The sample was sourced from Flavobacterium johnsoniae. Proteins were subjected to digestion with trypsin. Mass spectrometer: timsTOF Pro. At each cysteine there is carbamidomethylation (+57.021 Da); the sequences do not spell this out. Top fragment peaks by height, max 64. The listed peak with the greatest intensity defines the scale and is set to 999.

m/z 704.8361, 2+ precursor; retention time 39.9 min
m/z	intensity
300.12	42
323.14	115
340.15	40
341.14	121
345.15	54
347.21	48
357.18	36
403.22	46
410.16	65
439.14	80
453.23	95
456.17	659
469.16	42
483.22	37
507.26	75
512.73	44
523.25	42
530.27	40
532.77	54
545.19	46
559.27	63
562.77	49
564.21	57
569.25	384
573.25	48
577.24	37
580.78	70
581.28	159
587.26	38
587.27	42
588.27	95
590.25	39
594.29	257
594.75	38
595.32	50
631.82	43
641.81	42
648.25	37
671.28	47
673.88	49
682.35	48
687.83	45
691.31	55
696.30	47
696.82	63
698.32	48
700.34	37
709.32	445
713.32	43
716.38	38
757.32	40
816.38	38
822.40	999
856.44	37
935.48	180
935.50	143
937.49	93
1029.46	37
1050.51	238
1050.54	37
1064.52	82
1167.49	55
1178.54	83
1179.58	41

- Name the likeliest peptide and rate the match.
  {"ETQDLLN(deam)SCTVK": "99%"}

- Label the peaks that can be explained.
  m/z 341.14: b3-H2O
m/z 357.18: int. QDL
m/z 456.17: b4-H2O
m/z 507.26: y4
m/z 559.27: a5
m/z 569.25: b5-H2O
m/z 580.78: y10-H2O²⁺
m/z 581.28: y10-NH3²⁺
m/z 587.27: b5
m/z 594.29: y5
m/z 682.35: b6-H2O
m/z 691.31: y6-H2O
m/z 700.34: b6
m/z 709.32: y6
m/z 822.40: y7
m/z 935.48: y8
m/z 1050.51: y9

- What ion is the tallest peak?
  The peak at m/z 822.40 is assigned to y7, which represents the last 7 residues (LNSCTVK), charge 1+.

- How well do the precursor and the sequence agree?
  The calculated m/z is 704.8349, so the error is +1.8 ppm.